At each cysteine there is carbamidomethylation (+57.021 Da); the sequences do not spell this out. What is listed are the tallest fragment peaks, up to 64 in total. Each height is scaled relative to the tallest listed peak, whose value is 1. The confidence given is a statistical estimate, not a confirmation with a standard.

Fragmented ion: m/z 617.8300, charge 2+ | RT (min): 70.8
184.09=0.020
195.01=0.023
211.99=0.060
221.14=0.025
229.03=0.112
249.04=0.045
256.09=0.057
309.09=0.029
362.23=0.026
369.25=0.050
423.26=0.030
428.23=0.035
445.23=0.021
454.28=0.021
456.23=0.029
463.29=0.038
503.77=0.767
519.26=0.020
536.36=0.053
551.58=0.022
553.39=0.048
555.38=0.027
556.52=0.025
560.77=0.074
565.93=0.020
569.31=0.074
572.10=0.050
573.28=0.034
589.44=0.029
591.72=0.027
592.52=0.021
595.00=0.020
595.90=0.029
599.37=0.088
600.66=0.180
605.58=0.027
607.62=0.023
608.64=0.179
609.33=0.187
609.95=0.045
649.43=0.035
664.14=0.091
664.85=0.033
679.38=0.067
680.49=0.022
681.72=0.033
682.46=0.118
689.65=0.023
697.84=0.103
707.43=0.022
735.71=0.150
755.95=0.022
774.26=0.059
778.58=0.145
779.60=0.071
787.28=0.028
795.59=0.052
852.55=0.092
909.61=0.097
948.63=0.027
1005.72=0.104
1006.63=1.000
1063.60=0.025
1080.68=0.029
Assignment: NNPGGLLDEAVK[+8.0142]
Est. probability: 99%
Mods: a heavy SILAC label on K12
Chemical formula: C46[13C]6H87N13[15N]2O19
Theoretical neutral mass: 1233.6445 Da
Intensity explained: 58%
Cleavages seen: 8 of 11
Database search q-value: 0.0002
Taxon: Staphylococcus aureus
Observed mass: 1233.645 Da
Residues the ladder does not order: E9-V11
Fragment matches:
184.09=0.020 [?]
195.01=0.023 [?]
211.99=0.060 [?]
221.14=0.025 [?]
229.03=0.112 [b(2)]
249.04=0.045 [?]
256.09=0.057 [?]
309.09=0.029 [b(3)-NH3]
362.23=0.026 [?]
369.25=0.050 [?]
423.26=0.030 [b(5)-NH3]
428.23=0.035 [?]
445.23=0.021 [?]
454.28=0.021 [y(4)]
456.23=0.029 [?]
463.29=0.038 [?]
503.77=0.767 [y(10)++]
519.26=0.020 [?]
536.36=0.053 [b(6)-NH3]
551.58=0.022 [?]
553.39=0.048 [b(6)]
555.38=0.027 [?]
556.52=0.025 [?]
560.77=0.074 [?]
565.93=0.020 [?]
569.31=0.074 [y(5)]
572.10=0.050 [?]
573.28=0.034 [?]
589.44=0.029 [?]
591.72=0.027 [?]
592.52=0.021 [?]
595.00=0.020 [?]
595.90=0.029 [?]
599.37=0.088 [?]
600.66=0.180 [?]
605.58=0.027 [?]
607.62=0.023 [?]
608.64=0.179 [precursor-H2O++]
609.33=0.187 [?]
609.95=0.045 [?]
649.43=0.035 [b(7)-NH3]
664.14=0.091 [?]
664.85=0.033 [?]
679.38=0.067 [?]
680.49=0.022 [?]
681.72=0.033 [?]
682.46=0.118 [y(6)]
689.65=0.023 [?]
697.84=0.103 [?]
707.43=0.022 [?]
735.71=0.150 [?]
755.95=0.022 [?]
774.26=0.059 [?]
778.58=0.145 [y(7)-NH3]
779.60=0.071 [y(7)-NH3 isotope]
787.28=0.028 [?]
795.59=0.052 [y(7)]
852.55=0.092 [y(8)]
909.61=0.097 [y(9)]
948.63=0.027 [?]
1005.72=0.104 [?]
1006.63=1.000 [y(10)]
1063.60=0.025 [b(11)-NH3]
1080.68=0.029 [b(11)]

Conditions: Sample: Staphylococcus aureus subsp. aureus str. Newman. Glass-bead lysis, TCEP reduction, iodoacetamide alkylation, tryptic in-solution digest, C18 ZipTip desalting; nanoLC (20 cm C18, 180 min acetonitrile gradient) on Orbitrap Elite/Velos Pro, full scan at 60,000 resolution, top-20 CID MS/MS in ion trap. The protease used was trypsin. MS2 fragmentation method: CID. The fragment scans are low resolution (about ±0.5 m/z).